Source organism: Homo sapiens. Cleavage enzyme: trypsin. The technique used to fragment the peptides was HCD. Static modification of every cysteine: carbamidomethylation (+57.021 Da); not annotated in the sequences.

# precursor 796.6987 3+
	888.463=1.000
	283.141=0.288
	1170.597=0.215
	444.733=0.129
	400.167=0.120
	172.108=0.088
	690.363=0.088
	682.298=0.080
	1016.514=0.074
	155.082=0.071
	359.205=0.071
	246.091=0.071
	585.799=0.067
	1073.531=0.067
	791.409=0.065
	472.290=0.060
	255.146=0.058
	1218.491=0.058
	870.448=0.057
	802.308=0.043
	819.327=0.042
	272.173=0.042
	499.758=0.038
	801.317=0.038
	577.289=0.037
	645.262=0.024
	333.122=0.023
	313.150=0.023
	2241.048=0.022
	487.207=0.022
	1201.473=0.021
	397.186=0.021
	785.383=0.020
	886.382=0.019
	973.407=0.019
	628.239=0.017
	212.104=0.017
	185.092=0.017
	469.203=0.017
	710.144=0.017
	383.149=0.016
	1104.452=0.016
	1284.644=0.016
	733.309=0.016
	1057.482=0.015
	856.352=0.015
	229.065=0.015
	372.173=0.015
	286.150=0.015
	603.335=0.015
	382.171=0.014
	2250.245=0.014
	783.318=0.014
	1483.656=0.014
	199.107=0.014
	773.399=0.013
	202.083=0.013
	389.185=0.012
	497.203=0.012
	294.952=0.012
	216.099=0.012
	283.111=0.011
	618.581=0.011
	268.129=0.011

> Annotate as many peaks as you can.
{"888.46": "y8", "283.14": "internal-PGQ", "1170.60": "y11", "444.73": "y8²⁺", "400.17": "internal-PGMN", "690.36": "y6", "1016.51": "y9", "155.08": "internal-PG", "359.21": "y3", "246.09": "b2", "585.80": "y11²⁺", "1073.53": "y10", "791.41": "y7", "472.29": "y4", "255.15": "y2-NH3", "1218.49": "b12", "870.45": "y8-H2O", "802.31": "b8-NH3", "819.33": "b8", "272.17": "y2", "499.76": "y9-H2O²⁺", "801.32": "b8-H2O", "577.29": "y11-NH3²⁺", "645.26": "b6", "333.12": "b3", "313.15": "internal-PSQ", "1201.47": "b12-NH3", "397.19": "internal-NPGQ", "785.38": "y15²⁺", "973.41": "b10", "628.24": "b6-NH3", "212.10": "internal-NP", "185.09": "internal-SP", "1104.45": "b11", "1284.64": "y12", "229.07": "b2-NH3", "603.34": "y5", "199.11": "internal-PT", "773.40": "y7-H2O", "202.08": "internal-NS", "216.10": "internal-SQ"}

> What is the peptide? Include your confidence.
MNSPSQSSPGMNPGQPTSMLSPR, 99%

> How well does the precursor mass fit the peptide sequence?
With a calculated m/z of 796.6962, the error comes to +3.1 ppm.

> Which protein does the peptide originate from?
Nuclear receptor coactivator 2 (NCOA2, Q15596), residues 467 to 489.